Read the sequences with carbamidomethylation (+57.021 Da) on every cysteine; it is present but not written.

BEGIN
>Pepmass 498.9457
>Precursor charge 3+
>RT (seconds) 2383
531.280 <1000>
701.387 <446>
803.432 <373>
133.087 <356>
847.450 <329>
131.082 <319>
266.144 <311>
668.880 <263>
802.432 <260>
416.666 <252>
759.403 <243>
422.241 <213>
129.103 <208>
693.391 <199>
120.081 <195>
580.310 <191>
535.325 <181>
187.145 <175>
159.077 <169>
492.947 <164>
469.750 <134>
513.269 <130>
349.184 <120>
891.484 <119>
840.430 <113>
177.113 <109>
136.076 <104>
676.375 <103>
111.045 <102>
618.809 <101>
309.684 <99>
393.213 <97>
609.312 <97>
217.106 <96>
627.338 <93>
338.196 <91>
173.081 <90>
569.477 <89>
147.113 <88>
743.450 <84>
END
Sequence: SAPPLNLTGLPGTEK
Confidence: 90%
Mods: none | Formula: C66H111N17O22 | Intensity explained: 55% | Cleavages seen: 6 of 14 | From protein: Transcriptional adapter 2-alpha (TADA2A, O75478) | Protein's organism: Homo sapiens | Residues whose order the peaks leave open: S1-A2, P3-N6, G9-L10, P11-E14
Fragment ions:
531.280 → y5
701.387 → y7
131.082 → a2
266.144 → y5(2+)
668.880 → y13(2+)
802.432 → y8
422.241 → internal PPLN
129.103 → y1-18
693.391 → b7
580.310 → b6
535.325 → internal PPLNL
159.077 → b2
492.947 → p-18(3+)
513.269 → y5-18
676.375 → b7-17
627.338 → y6-17
147.113 → y1

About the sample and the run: In terms of species, the sample is from Homo sapiens. Enzymatic digestion was performed using trypsin. The method of fragmentation was HCD.